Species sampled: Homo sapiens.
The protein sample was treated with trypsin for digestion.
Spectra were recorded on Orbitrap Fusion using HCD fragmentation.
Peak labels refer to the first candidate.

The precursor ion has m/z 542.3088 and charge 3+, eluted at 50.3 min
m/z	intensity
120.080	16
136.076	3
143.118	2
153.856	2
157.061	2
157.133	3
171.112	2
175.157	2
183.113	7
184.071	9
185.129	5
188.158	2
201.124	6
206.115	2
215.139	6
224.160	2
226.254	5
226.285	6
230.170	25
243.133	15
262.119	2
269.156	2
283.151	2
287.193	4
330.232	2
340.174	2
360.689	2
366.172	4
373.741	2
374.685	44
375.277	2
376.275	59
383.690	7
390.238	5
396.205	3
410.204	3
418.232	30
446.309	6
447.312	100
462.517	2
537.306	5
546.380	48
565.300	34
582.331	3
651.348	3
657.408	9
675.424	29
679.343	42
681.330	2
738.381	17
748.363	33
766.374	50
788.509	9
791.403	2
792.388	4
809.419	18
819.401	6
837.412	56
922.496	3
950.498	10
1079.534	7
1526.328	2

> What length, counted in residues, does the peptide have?
It has 11 residues.

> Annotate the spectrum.
mz,ion
376.28,y1 +K(tmt)
447.31,y2 +A
224.16,y2^2
546.38,y3 +V
675.42,y4 +E
788.51,y5 +L
287.19,b1 +(tmt)-G
418.23,b2 +M
565.30,b3 +F
679.34,b4 +N
766.37,b5 +S
837.41,b6 +A
950.50,b7 +L
1079.53,b8 +E
657.41,y4-H2O
748.36,b5-H2O
819.40,b6-H2O
390.24,a2
537.31,a3
651.35,a4
738.38,a5
809.42,a6
922.50,a7
143.12,internal-VA-CO
157.13,internal-AL-CO
171.11,internal-VA
185.13,internal-AL
215.14,internal-LE-CO
243.13,internal-LE
262.12,internal-FN
120.08,imm. F
230.17,tag ion

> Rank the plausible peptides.
(tmt)-GMFNSALEVAK(tmt), probability 0.99